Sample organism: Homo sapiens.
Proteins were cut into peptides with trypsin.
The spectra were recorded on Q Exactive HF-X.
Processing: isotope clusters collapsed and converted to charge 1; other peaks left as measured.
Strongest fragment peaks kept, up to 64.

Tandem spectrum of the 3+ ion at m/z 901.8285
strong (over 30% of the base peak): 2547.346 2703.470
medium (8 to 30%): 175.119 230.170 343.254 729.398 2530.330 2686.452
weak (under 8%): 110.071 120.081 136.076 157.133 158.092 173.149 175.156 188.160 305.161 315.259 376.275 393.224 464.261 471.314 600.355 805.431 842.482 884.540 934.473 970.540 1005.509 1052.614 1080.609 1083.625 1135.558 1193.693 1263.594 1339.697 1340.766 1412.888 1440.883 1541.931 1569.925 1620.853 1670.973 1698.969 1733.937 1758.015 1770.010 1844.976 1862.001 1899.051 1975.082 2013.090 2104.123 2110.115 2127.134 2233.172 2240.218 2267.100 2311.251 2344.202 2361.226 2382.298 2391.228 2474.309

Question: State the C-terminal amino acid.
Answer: Arginine, written R.

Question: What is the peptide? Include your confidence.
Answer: (+229.16)-LQEEIQLK(+229.16)EEAENNLAAFR (prob. 99%)

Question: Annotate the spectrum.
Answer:
y1	175.12
y3	393.22
y4	464.26
y7	805.43
y8	934.47
y9	1005.51
y11	1263.59
y12	1620.85
y13	1733.94
y14	1862.00
y15	1975.08
y16	2104.12
y17	2233.17
y18	2361.23
b1	343.25
b2	471.31
b3	600.36
b4	729.40
b5	842.48
b6	970.54
b7	1083.63
b8	1440.88
b9	1569.93
b10	1698.97
b11	1770.01
b12	1899.05
b13	2013.09
b14	2127.13
b15	2240.22
b16	2311.25
b17	2382.30
y1-NH3	158.09
y2-NH3	305.16
y14-NH3	1844.98
y18-NH3	2344.20
b14-NH3	2110.12
a1	315.26
a8	1412.89
a9	1541.93
a10	1670.97
p	2703.47
Imm-F	120.08
whole tag	230.17

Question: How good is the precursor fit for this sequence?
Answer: A theoretical m/z of 901.8288 puts the error at -0.3 ppm.